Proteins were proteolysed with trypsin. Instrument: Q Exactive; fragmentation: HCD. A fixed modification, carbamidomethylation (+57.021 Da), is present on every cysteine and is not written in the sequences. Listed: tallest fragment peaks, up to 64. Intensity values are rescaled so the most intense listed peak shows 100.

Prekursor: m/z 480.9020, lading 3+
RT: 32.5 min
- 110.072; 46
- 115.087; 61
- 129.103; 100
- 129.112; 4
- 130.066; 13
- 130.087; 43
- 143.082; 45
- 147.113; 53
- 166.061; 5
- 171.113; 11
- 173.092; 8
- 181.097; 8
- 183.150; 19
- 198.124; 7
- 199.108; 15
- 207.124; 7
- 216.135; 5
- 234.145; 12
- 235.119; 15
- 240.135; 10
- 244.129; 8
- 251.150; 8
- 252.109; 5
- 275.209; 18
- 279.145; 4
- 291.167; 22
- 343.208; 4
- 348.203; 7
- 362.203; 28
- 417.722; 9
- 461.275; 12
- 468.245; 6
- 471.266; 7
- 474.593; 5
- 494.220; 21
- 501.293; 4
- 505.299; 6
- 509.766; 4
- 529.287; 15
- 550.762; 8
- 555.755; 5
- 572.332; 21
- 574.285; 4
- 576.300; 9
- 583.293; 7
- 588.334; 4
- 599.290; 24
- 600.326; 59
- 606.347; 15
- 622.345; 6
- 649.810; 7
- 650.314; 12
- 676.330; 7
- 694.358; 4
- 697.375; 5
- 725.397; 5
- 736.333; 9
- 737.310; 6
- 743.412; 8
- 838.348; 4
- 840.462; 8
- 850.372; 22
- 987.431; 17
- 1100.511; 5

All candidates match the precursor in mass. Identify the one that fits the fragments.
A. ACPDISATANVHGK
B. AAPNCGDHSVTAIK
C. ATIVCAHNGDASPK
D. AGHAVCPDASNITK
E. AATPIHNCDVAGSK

Option E. Count of matched b and y ions: 2 for A, 4 for B, 4 for C, 1 for D and 16 for E.

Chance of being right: 99%
Fragment assignments:
110.07	Imm-H
115.09	a2
129.10	y1-H2O
130.09	y1-NH3
143.08	b2
147.11	y1
171.11	internal VA
173.09	y4-NH3++
181.10	internal TP-H2O
199.11	internal TP
216.14	a3
234.15	y2
244.13	b3
251.15	internal IH
252.11	internal HN
291.17	y3
348.20	internal PIH
362.20	y4
461.28	y5
494.22	y9++
550.76	y10++
576.30	y6
599.29	y11++
649.81	y12++
676.33	y13-H2O++
736.33	y7
737.31	internal PIHNCD
850.37	y8
987.43	y9
1100.51	y10
Likely interfering peptide: RVSWAPHTTEKK, charge 3, m/z 480.60; its peaks: y2 275.21, b3 343.21, y4 505.30, b4 529.29, b5 600.33, y5 606.35, b6 697.38, y7 840.46